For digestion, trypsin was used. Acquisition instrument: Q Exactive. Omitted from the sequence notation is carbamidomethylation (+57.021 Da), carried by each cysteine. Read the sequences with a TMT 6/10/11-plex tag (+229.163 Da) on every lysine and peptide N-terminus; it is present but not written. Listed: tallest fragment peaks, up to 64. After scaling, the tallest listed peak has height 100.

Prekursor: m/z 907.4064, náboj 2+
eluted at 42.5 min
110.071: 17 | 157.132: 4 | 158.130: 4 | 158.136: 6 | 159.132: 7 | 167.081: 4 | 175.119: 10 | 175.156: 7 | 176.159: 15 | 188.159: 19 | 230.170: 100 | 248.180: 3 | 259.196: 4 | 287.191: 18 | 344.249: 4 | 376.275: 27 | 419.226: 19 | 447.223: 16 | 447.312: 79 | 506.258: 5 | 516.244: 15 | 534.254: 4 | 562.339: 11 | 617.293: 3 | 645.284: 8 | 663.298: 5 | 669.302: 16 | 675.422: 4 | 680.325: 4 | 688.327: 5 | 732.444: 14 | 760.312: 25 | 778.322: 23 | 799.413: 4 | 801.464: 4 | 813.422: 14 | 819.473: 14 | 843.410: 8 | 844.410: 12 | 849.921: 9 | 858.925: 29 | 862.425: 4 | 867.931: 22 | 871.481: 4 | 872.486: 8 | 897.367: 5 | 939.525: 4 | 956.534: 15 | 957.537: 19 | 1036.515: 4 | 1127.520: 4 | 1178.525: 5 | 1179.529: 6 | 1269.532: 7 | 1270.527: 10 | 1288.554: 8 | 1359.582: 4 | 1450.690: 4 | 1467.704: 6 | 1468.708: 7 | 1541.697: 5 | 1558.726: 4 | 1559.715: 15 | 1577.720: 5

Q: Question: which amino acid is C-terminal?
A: Lysine, K.

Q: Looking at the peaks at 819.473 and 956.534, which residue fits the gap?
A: It works out to 137.061, which fits histidine (H) (residue mass 137.059).

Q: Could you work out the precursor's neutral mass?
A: The value is 1812.798 Da, the product of (m/z − 1.00728) and 2.

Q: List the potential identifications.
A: GCS[Phospho]EDHSGLDAK
ID confidence: probable
Could also be: GCSEDHS[Phospho]GLDAK [outside chance]
Too few site-determining ions to place the modification firmly.

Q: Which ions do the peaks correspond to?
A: 376.275 [y1], 447.312 [y2], 562.339 [y3], 675.422 [y4], 732.444 [y5], 819.473 [y6], 956.534 [y7], 287.191 [b1], 447.223 [b2], 801.464 [y6-18], 516.244 [b3-98], 645.284 [b4-98], 760.312 [b5-98], 897.367 [b6-98], 1269.532 [b10-98], 259.196 [a1], 419.226 [a2], 110.071 [imm. H], 230.170 [cleaved tag], 1270.527 [b10-98 isotope]

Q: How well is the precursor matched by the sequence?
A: The calculated m/z comes out at 907.4132, for an error of -7.5 ppm.